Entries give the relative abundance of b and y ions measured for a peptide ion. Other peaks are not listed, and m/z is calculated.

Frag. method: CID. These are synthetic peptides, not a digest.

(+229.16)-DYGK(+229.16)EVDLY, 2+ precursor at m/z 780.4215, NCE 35
```text
345.197 / 4 = b1
461.774 / 2 = b4 2+
526.295 / 10 = b5 2+
575.829 / 7 = b6 2+
633.343 / 100 = b7 2+
689.885 / 19 = b8 2+
1052.583 / 2 = y7
1215.646 / 4 = y8
```

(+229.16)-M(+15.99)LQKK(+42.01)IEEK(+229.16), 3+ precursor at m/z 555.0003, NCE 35
```text
317.684 / 1 = y3 2+
374.226 / 7 = y4 2+
376.276 / 25 = y1
377.206 / 6 = b1
459.279 / 60 = y5 2+
490.290 / 9 = b2
505.318 / 27 = y2
515.320 / 100 = b6 2+
523.326 / 19 = y6 2+
579.841 / 20 = b7 2+
587.356 / 2 = y7 2+
618.348 / 2 = b3
634.361 / 80 = y3
643.898 / 4 = y8 2+
644.363 / 14 = b8 2+
746.443 / 5 = b4
747.445 / 27 = y4
916.549 / 2 = b5
917.551 / 6 = y5
```

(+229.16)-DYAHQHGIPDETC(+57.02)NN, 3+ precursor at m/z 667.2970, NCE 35
```text
247.104 / 3 = y2
358.682 / 2 = b4 2+
407.134 / 5 = y3
491.241 / 10 = b6 2+
508.182 / 8 = y4
519.751 / 15 = b7 2+
576.293 / 100 = b8 2+
579.298 / 20 = b3
624.820 / 12 = b9 2+
637.225 / 18 = y5
642.767 / 7 = y11 2+
682.333 / 15 = b10 2+
716.357 / 2 = b4
746.815 / 37 = y13 2+
797.378 / 13 = b12 2+
844.415 / 2 = b5
849.304 / 18 = y7
877.394 / 17 = b13 2+
934.415 / 17 = b14 2+
1151.579 / 3 = b8
```